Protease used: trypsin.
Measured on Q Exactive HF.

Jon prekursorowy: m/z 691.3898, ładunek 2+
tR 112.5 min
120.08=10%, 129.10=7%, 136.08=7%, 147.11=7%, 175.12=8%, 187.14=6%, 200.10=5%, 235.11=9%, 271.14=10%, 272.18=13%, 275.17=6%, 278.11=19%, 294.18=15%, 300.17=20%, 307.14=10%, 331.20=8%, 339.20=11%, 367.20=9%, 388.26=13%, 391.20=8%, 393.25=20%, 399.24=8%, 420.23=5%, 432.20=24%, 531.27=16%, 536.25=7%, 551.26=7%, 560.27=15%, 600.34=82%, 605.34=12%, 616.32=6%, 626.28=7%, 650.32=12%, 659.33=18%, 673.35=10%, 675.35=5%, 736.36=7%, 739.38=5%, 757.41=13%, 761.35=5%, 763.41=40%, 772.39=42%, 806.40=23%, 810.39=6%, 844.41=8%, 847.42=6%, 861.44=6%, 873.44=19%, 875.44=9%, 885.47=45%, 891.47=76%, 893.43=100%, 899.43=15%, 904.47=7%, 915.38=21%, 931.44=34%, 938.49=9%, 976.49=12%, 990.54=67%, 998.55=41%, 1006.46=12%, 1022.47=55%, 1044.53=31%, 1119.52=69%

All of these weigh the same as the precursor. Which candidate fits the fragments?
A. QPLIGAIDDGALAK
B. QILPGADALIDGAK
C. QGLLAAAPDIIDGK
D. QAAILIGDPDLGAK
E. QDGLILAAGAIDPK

Choice D, QAAILIGDPDLGAK.

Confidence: firm
What each peak is:
ion	m/z
y1-H2O	129.10
y1	147.11
b2	200.10
b3	271.14
y3	275.17
b4-NH3	367.20
y4	388.26
y6	600.34
y8	772.39
y9	885.47
y10	998.55